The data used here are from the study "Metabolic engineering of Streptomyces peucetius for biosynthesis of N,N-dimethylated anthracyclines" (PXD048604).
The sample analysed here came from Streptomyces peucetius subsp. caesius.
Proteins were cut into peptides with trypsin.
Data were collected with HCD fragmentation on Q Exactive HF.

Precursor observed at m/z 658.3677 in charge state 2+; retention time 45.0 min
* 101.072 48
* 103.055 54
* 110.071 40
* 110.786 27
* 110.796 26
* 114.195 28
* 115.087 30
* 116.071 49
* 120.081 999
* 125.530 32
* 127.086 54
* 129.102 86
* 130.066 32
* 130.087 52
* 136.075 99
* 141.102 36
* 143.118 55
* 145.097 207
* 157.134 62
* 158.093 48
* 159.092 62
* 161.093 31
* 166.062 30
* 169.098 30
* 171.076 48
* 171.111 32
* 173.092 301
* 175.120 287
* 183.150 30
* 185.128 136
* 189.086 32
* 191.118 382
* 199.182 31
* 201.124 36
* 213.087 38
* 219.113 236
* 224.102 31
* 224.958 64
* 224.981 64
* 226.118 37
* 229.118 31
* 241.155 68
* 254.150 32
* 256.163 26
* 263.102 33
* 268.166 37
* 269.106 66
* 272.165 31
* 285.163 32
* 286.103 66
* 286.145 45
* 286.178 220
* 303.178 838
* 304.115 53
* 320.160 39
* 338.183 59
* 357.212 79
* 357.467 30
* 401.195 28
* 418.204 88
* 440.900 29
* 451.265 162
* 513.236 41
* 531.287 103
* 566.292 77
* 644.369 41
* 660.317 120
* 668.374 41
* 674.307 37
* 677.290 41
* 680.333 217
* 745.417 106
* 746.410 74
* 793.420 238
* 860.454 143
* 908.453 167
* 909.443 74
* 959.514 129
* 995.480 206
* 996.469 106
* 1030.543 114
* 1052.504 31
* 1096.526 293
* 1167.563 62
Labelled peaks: 175.12 (y1), 303.18 (y2), 418.20 (y3), 531.29 (y4), 644.37 (y5), 745.42 (y6), 860.45 (y7), 959.51 (y8), 1030.54 (y9), 173.09 (b2), 286.18 (b3), 357.21 (b4), 158.09 (y1-NH3), 268.17 (b3-H2O), 145.10 (a2), 256.16 (int ALA), 101.07 (immonium Q)
Suggested sequence: TALAVDTIIN[Deamidated]QR, confident
Modified residues: deamidation on N10 | Molecular formula: C56H98N16O20 | Calculated monoisotopic mass: 1314.7143 Da | Precursor error: +4.9 ppm | Backbone bonds with an ion: 10 of 11 | Protein match: ATP synthase subunit alpha (atpA, A0ABY6IC07) | Species: Streptomyces peucetius | Order not fixed by the main ion series: T1-A2